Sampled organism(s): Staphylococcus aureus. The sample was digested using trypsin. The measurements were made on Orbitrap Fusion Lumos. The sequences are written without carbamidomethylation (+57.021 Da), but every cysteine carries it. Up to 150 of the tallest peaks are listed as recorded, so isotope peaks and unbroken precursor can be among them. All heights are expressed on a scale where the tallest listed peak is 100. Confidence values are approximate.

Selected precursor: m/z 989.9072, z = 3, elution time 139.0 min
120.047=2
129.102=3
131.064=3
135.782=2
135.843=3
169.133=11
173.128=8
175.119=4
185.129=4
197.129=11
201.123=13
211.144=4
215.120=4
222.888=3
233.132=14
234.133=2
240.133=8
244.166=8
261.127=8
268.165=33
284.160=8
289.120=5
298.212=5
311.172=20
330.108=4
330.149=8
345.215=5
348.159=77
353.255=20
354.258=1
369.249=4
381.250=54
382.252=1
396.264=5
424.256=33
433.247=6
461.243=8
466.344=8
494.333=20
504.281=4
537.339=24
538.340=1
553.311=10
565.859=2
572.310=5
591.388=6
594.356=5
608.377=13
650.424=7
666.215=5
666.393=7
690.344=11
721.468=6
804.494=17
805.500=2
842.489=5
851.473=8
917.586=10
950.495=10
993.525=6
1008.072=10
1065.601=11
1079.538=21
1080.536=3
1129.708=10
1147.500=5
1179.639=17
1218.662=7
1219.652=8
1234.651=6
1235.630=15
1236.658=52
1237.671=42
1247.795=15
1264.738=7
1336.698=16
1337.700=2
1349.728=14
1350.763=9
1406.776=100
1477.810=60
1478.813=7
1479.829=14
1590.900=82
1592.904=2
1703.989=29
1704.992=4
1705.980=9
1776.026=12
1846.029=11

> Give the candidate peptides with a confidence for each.
SLM[Oxidation]LPVAILPAAAIIAGIGNTLNALHATPK, high

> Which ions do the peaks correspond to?
y2 at 244.166, y3 at 345.215, y5 at 553.311, y6 at 666.393, y8 at 851.473, y10 at 1065.601, y11 at 1179.639, y12 at 1236.658, y13 at 1349.728, y14 at 1406.776, y15 at 1477.810, y16 at 1590.900, y17 at 1703.989, y19 at 1846.029, b2 at 201.123, b3 at 348.159, b4 at 461.243, b13 at 1264.738, y1-H2O at 129.102, y12-H2O at 1218.662, y12-NH3 at 1219.652, b3-CH4SO at 284.160, b3-H2O at 330.149, a2 at 173.128, a4 at 433.247, internal PV-CO at 169.133, internal AI at 185.129, internal PV at 197.129, internal LP at 211.144, internal LM[Oxidation]-CO at 233.132, internal PAA at 240.133, internal LM[Oxidation] at 261.127, internal PVA at 268.165, internal AIL at 298.212, internal PAAA at 311.172, internal AAII at 369.249, internal LPVA at 381.250, internal PAAAI at 424.256, internal PVAIL at 494.333, internal PAAAII at 537.339, internal PVAILP at 591.388, internal LM[Oxidation]-CO isotope at 234.133, internal LPVA isotope at 382.252, internal PAAAII isotope at 538.340, y12 isotope at 1237.671, y15 isotope at 1478.813, y17 isotope at 1704.992

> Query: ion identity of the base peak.
That peak, m/z 1406.776, is y14: the last 14 residues (GIGNTLNALHATPK), charge 1+.